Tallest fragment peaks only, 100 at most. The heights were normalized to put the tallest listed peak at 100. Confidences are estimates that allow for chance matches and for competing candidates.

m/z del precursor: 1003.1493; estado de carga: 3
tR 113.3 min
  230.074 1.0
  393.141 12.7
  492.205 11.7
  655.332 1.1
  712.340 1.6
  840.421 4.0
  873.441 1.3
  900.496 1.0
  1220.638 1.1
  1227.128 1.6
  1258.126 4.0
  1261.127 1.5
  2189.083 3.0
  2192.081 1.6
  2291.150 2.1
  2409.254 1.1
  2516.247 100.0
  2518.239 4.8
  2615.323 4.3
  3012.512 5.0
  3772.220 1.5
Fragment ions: y22++ = 1258.126, b2 = 230.074, b3 = 393.141, b4 = 492.205
First choice: DNYVPEVSALDQEIIEVDPDTKEM[+15.9949]LK selected as M+1 (55%); or another sequence or form (45%)
Observed mass: 3006.426 Da (M+1 peak)

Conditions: The sample originates from Homo sapiens. The sample: material: esophageal biopsy. Enzymatic digestion was performed using trypsin. Mass spectrometer: timsTOF Pro 2.